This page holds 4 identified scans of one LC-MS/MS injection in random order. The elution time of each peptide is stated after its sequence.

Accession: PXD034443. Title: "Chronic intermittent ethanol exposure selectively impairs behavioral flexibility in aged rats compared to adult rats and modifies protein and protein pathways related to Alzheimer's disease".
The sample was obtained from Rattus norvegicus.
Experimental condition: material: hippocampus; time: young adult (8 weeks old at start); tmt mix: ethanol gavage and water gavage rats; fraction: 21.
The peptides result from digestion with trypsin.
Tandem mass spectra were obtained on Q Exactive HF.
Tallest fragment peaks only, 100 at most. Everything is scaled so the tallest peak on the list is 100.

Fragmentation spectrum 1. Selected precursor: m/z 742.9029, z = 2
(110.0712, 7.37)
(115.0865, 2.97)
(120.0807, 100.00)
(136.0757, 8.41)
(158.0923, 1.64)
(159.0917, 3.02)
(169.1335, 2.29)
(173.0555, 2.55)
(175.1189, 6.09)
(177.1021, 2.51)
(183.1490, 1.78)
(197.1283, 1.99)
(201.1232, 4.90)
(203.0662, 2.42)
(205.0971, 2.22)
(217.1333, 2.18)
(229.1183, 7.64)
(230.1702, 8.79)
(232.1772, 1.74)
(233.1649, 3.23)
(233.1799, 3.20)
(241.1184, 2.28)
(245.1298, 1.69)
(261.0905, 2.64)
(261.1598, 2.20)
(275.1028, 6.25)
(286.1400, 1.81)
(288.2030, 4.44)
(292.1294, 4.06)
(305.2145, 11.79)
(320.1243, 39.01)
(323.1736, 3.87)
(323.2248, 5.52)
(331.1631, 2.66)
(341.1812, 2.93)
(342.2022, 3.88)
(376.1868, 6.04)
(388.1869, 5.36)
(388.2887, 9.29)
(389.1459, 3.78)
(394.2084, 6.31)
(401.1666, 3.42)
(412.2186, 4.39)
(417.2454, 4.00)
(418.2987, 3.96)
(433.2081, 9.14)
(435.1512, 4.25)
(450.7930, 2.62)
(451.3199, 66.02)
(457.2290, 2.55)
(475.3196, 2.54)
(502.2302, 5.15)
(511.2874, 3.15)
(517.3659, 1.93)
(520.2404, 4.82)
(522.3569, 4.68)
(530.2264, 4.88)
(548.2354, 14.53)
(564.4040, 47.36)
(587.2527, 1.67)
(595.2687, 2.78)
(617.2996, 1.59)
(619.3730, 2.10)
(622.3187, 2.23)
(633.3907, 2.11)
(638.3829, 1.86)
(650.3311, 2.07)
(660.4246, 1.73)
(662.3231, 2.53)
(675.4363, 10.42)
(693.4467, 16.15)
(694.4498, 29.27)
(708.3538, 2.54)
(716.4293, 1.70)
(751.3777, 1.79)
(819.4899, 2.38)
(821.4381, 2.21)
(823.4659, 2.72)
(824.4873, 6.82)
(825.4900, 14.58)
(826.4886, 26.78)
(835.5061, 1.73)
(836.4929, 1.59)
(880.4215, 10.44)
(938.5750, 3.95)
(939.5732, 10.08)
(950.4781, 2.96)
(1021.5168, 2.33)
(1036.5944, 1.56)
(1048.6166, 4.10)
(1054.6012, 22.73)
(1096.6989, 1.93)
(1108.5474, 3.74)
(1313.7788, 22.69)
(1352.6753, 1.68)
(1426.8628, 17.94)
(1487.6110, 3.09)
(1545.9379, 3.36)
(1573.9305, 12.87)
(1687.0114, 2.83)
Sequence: DGFIDLMELK[TMTpro] (0.99)
Peak annotations:
ion	m/z
imm F	120.0807
y1	451.3199
y2	564.4040
b3	320.1243
y3	693.4467
b5	548.2354
intact tag	305.2145
y3-18	675.4363
b4	433.2081
internal ID	229.1183
y4	824.4873
internal FID	376.1868
internal ID-28	201.1232
b5-18	530.2264
a5	520.2404
a3	292.1294
internal IDL	342.2022
internal FI-28	233.1649
internal ME	261.0905
b2	173.0555
internal GF-28	177.1021
internal GF	205.0971
internal FI	261.1598
internal LM	245.1298
Eluted at 96.9 min

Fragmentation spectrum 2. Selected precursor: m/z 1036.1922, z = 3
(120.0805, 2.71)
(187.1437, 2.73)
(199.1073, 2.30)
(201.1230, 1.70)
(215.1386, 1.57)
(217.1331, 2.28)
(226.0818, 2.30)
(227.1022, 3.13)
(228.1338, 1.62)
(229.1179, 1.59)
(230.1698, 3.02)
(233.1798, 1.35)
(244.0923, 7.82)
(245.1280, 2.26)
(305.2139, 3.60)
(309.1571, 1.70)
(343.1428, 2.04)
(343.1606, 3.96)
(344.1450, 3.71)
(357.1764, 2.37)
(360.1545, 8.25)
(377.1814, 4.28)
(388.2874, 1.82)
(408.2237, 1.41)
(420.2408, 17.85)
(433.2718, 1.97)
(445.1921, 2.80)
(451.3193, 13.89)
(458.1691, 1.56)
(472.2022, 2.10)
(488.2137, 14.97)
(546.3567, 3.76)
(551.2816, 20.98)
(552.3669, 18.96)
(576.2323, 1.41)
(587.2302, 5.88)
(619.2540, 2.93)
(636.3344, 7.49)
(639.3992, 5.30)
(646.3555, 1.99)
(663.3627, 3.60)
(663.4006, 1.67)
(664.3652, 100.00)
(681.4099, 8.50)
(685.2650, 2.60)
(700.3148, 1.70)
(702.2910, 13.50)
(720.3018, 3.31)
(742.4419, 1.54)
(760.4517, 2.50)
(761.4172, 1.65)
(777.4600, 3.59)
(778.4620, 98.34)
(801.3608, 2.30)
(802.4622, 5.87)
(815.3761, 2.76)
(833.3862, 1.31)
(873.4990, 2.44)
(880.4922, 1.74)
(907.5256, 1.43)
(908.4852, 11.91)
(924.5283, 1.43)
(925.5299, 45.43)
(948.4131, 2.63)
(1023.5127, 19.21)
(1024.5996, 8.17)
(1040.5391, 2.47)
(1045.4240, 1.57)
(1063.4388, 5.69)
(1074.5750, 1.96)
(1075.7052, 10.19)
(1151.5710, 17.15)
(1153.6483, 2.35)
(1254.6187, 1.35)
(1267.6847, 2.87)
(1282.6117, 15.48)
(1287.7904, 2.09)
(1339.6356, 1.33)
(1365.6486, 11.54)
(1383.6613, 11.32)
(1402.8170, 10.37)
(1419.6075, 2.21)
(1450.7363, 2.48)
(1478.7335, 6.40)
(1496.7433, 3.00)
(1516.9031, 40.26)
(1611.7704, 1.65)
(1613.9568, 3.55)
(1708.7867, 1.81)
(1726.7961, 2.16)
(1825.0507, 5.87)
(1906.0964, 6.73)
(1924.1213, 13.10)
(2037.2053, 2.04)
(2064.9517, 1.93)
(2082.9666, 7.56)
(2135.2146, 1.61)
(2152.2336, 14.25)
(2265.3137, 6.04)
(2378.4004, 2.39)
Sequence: [TMTpro]-N[Deamidated]MIPFDQMTIDDLNEVFPETK[TMTpro] (0.99)
Peak annotations:
ion	m/z
b3	664.3652
y4	778.4620
y5	925.5299
b2	551.2816
b6	1023.5127
y2	552.3669
b1	420.2408
b7	1151.5710
b8	1282.6117
internal PFDQ	488.2137
y1	451.3193
b5	908.4852
b9-18	1365.6486
b9	1383.6613
y3	681.4099
internal PFD	360.1545
y6	1024.5996
internal DQ	244.0923
b15	2082.9666
b10-18	1478.7335
internal DLN	343.1606
internal IDD	344.1450
intact tag	305.2139
internal PFDQMT	720.3018
internal PE	227.1022
b10	1496.7433
internal PFDQM	619.2540
y8	1267.6847
internal TIDD	445.1921
internal TI-28	187.1437
imm F	120.0805
y4-18	760.4517
internal LNE	357.1764
y7	1153.6483
internal PE-28	199.1073
internal PF-28	217.1331
internal PF	245.1280
b12	1726.7961
internal DLNE	472.2022
b3-18	646.3555
b15-18	2064.9517
b12-18	1708.7867
a5	880.4922
internal ID-28	201.1230
y3-18	663.4006
b11	1611.7704
b4	761.4172
internal LN	228.1338
internal ID	229.1179
internal TI	215.1386
y5-18	907.5256
a8	1254.6187
Eluted at 104.1 min

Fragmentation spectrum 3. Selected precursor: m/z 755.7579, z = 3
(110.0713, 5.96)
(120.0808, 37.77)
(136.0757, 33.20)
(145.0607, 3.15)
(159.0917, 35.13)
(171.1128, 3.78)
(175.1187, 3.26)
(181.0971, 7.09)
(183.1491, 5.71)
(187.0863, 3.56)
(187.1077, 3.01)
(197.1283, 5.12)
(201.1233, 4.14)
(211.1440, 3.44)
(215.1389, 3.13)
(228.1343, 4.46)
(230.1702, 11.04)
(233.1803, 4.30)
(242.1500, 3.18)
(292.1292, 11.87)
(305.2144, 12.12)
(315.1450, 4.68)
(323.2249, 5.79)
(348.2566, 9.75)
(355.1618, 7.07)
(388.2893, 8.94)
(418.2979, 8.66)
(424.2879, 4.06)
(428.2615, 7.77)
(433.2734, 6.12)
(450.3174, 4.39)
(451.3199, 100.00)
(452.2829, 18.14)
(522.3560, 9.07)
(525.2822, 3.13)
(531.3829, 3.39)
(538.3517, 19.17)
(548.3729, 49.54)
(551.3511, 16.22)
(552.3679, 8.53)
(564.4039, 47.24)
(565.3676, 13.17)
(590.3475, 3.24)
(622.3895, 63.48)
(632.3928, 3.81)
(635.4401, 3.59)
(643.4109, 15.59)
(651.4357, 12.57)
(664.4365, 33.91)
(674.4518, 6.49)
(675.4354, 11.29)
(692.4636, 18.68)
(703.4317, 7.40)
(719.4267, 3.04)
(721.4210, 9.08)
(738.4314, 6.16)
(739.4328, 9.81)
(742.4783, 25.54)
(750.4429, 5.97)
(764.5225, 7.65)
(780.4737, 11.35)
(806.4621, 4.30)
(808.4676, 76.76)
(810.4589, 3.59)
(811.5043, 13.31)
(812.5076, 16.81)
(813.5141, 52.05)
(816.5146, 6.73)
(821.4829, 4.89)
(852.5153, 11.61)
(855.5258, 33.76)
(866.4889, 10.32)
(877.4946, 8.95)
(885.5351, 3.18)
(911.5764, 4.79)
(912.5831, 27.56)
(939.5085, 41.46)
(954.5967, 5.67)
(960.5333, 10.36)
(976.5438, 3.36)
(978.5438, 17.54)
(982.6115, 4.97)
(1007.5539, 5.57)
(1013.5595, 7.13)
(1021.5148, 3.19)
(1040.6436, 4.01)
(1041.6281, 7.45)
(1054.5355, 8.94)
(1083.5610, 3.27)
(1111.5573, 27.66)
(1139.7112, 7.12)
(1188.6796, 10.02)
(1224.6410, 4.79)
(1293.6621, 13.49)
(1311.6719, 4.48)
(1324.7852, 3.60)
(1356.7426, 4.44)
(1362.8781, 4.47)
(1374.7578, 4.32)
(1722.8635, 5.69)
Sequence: [TMTpro]-FVAWMN[Deamidated]GLSVYQIK[TMTpro] (0.99)
Peak annotations:
ion	m/z
y1	451.3199
b4	808.4676
b3	622.3895
y2	564.4039
b5	939.5085
imm F	120.0808
imm W	159.0917
y4	855.5258
imm Y	136.0757
b7	1111.5573
y3	692.4636
b1	452.2829
b2	551.3511
b9-18	1293.6621
intact tag	305.2144
internal YQ	292.1292
a4	780.4737
y3-17	675.4354
b6	1054.5355
y6	1041.6281
y3-18	674.4518
y5	954.5967
b8	1224.6410
b9	1311.6719
internal LS	201.1233
a1	424.2879
internal VA	171.1128
a7	1083.5610
internal QI	242.1500
internal SV	187.1077
Eluted at 98.6 min

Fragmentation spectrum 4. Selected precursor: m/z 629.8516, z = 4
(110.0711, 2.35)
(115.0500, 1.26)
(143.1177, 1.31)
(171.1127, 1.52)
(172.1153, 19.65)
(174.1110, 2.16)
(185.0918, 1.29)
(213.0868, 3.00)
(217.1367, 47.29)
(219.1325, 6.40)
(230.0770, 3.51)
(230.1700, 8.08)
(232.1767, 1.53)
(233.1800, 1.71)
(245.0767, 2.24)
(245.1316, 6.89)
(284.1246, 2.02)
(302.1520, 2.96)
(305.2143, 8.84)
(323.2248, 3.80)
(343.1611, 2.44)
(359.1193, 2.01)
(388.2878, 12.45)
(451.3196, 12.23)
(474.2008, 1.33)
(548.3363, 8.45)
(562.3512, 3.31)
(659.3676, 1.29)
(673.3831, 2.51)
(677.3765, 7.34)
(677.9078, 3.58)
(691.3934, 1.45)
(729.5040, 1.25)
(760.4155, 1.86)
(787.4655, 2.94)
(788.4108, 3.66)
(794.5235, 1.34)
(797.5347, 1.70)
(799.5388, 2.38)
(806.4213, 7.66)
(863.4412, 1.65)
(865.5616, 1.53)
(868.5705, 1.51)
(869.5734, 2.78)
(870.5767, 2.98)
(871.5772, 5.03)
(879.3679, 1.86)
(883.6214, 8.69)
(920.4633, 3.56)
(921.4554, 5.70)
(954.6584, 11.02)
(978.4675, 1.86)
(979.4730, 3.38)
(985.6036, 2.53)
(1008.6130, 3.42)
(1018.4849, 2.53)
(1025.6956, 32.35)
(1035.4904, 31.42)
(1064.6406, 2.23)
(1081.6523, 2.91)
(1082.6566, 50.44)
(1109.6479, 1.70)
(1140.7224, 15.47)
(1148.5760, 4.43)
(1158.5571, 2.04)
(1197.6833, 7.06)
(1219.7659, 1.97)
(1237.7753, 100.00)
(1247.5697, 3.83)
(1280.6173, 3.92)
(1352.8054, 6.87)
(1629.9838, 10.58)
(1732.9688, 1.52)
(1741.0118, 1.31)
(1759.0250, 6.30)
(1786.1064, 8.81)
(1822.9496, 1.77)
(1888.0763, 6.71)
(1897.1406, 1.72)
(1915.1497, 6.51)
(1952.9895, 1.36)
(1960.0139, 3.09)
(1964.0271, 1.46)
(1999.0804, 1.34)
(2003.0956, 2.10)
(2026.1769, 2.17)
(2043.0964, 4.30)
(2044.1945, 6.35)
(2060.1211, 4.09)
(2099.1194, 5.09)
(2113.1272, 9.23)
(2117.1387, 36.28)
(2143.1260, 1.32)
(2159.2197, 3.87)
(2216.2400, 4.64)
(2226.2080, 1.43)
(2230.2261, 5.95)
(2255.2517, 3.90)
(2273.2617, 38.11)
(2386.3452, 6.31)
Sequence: MLGGDEEK[TMTpro]DPDAAK[TMTpro]K[TMTpro] (0.99)
Peak annotations:
ion	m/z
y6	1237.7753
a2	217.1367
y4	1025.6956
y5	1140.7224
y1	451.3196
y3	954.6584
intact tag	305.2143
y2	883.6214
internal DEEK[TMTpro]	806.4213
internal EK[TMTpro]D	677.3765
b2	245.1316
y7	1352.8054
internal GGD	230.0770
y5-17(2+)	562.3512
b3	302.1520
internal PDAAK[TMTpro]	787.4655
internal EEK[TMTpro]-18	673.3831
internal LGGD	343.1611
y10-17	2026.1769
internal PDA	284.1246
internal GGDE	359.1193
y6-18	1219.7659
internal K[TMTpro]DPD	760.4155
internal EEK[TMTpro]	691.3934
b5	474.2008
internal EK[TMTpro]D-18	659.3676
Eluted at 36.6 min